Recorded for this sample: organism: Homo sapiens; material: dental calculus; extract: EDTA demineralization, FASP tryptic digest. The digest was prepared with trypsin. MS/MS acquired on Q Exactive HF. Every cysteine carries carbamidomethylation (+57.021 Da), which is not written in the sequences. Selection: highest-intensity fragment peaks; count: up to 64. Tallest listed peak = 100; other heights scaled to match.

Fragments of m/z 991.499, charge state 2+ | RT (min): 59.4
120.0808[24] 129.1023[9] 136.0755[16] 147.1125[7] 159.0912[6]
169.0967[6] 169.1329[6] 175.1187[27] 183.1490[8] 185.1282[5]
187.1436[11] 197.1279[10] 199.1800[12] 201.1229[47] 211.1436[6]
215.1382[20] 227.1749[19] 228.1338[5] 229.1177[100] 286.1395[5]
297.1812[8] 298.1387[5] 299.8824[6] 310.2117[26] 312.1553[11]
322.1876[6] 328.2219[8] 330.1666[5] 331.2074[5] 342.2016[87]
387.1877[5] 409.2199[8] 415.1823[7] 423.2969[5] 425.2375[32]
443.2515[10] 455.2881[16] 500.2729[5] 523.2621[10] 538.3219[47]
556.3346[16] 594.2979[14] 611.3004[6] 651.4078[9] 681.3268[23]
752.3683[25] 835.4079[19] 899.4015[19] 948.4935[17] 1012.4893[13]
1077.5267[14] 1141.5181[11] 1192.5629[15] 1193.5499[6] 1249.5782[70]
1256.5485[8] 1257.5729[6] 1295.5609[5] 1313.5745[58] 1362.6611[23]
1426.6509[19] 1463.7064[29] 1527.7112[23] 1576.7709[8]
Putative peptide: DILLTIGN(+0.98)EIM(+15.99)ASANSFR - 99%
Explained intensity: 83%
Bond coverage: 16 of 17
Neutral mass: 1980.983 Da
Residues whose order the peaks leave open: D1-I2
Peak assignments: 175.12 is y1, 322.19 is y2, 409.22 is y3, 523.26 is y4, 594.30 is y5, 681.33 is y6, 752.37 is y7, 899.40 is y8, 1012.49 is y9, 1141.52 is y10, 1256.55 is y11, 1313.57 is y12, 1426.65 is y13, 1527.71 is y14, 229.12 is b2, 342.20 is b3, 455.29 is b4, 556.33 is b5, 835.41 is y8-CH4SO, 948.49 is y9-CH4SO, 1077.53 is y10-CH4SO, 1192.56 is y11-CH4SO, 1249.58 is y12-CH4SO, 1295.56 is y12-H2O, 1362.66 is y13-CH4SO, 1463.71 is y14-CH4SO, 538.32 is b5-H2O, 651.41 is b6-H2O, 201.12 is a2, 187.14 is int. LT-CO, 197.13 is int. LT-H2O, 199.18 is int. IL-CO, 215.14 is int. LT, 227.17 is int. IL, 286.14 is int. IGN(+0.98), 310.21 is int. LLT-H2O, 328.22 is int. LLT, 387.19 is int. TIGN(+0.98), 415.18 is int. IGN(+0.98)E, 120.08 is immonium F